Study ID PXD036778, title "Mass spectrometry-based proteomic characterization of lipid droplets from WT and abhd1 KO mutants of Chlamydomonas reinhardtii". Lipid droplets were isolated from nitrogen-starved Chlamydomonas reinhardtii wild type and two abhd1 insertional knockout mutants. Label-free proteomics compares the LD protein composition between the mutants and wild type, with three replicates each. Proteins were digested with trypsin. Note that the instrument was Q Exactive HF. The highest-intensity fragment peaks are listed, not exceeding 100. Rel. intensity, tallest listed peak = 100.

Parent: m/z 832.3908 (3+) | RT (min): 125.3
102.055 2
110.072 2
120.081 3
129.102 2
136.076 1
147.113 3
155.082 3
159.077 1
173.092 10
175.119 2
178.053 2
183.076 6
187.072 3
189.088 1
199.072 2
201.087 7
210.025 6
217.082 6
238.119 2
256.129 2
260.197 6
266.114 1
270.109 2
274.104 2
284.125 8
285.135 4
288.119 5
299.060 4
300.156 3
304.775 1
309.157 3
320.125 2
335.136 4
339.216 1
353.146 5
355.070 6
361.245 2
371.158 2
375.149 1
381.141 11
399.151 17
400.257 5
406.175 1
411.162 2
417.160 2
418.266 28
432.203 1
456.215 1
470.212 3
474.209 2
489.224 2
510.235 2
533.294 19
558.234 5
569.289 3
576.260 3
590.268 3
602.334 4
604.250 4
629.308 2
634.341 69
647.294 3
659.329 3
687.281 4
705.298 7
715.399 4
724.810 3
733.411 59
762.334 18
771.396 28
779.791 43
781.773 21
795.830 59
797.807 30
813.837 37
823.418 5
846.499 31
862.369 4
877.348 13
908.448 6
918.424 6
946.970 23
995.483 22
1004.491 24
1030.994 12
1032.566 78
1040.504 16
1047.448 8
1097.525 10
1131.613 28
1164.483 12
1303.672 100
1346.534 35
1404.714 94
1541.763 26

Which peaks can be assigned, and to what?
y1+ = 147.113, y2+ = 260.197, y3+ = 361.245, y4+ = 418.266, y5+ = 533.294, y6+ = 634.341, y7+ = 733.411, y8+ = 846.499, y10+ = 1032.566, y11+ = 1131.613, y13+ = 1303.672, y14+ = 1404.714, y15+ = 1541.763, y15++ = 771.396, y18++ = 946.970, y19++ = 1004.491, y21++ = 1097.525, b2+ = 201.087, b4+ = 417.160, y1-H2O+ = 129.102, y4-H2O+ = 400.257, y6-NH3++ = 309.157, y7-H2O+ = 715.399, y19-H2O++ = 995.483, y20-H2O++ = 1030.994, b2-H2O+ = 183.076, b3-H2O+ = 284.125, b4-H2O+ = 399.151, b13-H2O+ = 1346.534, a1+ = 102.055, a2+ = 173.092, internal TG = 159.077, internal DA = 187.072, internal TD-CO = 189.088, internal TD-H2O = 199.072, internal TD = 217.082, internal ATD-H2O = 270.109, internal TGD = 274.104, internal FH = 285.135, internal ATD = 288.119, internal GEL = 300.156, internal DGF = 320.125, internal TDGT = 375.149, internal HTGD = 411.162, internal FFH = 432.203, internal GFFH = 489.224, immonium H = 110.072, immonium F = 120.081

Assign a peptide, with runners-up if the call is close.
EATDADGFFHTGDVGELVTDGTLK (confidence 0.99)